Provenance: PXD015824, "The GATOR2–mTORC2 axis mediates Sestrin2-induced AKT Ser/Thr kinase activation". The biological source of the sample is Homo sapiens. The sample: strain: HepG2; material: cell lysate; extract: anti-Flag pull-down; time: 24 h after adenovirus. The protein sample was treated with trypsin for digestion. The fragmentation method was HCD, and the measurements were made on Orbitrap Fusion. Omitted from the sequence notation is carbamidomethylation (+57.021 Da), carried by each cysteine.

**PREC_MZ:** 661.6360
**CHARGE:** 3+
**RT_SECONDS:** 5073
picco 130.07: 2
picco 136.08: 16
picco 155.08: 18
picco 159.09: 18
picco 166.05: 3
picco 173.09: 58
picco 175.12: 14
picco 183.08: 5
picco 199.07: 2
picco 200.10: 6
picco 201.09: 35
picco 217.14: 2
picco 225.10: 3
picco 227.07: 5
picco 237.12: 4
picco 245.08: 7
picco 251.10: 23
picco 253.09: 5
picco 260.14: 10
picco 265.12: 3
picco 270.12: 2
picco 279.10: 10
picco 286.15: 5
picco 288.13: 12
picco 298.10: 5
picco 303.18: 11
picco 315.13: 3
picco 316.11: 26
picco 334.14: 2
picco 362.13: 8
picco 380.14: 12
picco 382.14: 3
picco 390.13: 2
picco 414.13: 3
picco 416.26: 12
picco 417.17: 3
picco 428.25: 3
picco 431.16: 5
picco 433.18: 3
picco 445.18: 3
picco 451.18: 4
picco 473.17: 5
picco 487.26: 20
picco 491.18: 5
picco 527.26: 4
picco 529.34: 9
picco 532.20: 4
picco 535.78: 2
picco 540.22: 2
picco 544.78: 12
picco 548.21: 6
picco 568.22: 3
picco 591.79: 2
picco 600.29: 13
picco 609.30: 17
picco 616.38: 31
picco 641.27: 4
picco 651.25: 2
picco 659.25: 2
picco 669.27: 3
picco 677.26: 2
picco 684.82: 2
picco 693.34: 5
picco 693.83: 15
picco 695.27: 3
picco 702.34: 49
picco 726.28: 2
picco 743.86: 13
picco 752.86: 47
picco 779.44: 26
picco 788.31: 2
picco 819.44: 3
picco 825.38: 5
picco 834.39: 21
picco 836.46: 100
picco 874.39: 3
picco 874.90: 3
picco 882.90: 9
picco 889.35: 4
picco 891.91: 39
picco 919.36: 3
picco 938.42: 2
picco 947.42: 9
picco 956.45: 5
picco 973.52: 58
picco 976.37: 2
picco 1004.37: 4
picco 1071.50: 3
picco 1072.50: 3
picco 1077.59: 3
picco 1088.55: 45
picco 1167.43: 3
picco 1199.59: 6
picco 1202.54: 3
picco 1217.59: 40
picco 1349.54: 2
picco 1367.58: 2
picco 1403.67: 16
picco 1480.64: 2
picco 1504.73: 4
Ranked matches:
- AQ[Deamidated]DYTWEDHGYSLIQR (fairly high)
- AQDYTWEDHGYSLIQR at M+1 (very low)
Deamidation and a 13C precursor both add about 1 Da.
PTMs: deamidation on Q2 | Chemical formula: C88H123N23O30 | Calculated mass: 1981.8806 Da | Precursor mass error: +2.8 ppm | Backbone bonds with an ion: 14 of 15 | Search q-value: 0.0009 | Protein: Sestrin-2 (SESN2, P58004) | Location: 339-354 | Species: Homo sapiens | Neutral mass: 1981.886 Da | Residues the ladder does not order: A1-Q2
Explained peaks (first sequence): {"y7+": 836.46, "a2+": 173.09, "y8+": 973.52, "y11++": 702.34, "y12++": 752.86, "y9+": 1088.55, "y10+": 1217.59, "y14++": 891.91, "b2+": 201.09, "y5+": 616.38, "y6+": 779.44, "b3+": 316.11, "YS internal": 251.10, "y13++": 834.39, "y8++": 487.26, "imm. W": 159.09, "y10++": 609.30, "imm. Y": 136.08, "y11+": 1403.67, "y11-NH3++": 693.83, "y1+": 175.12, "y12-H2O++": 743.86, "y10-H2O++": 600.29, "TW internal": 288.13, "y9++": 544.78, "DYT internal": 380.14, "y3+": 416.26, "y2+": 303.18, "DY internal": 279.10, "TW-CO internal": 260.14, "y4+": 529.34, "y14-H2O++": 882.90, "y15-H2O++": 947.42, "DYT-H2O internal": 362.13, "Q[Deamidated]D internal": 245.08, "y10-H2O+": 1199.59, "DH internal": 253.09, "y13-H2O++": 825.38, "b2-H2O+": 183.08, "y11-H2O++": 693.34, "b3-H2O+": 298.10, "WED internal": 431.16, "y2-NH3+": 286.15, "YT-CO internal": 237.12, "y12+": 1504.73, "y7-NH3+": 819.44, "WEDH internal": 568.22, "DH-CO internal": 225.10, "TWE internal": 417.17, "EDH internal": 382.14, "YT internal": 265.12, "y9-H2O++": 535.78, "TW-H2O internal": 270.12}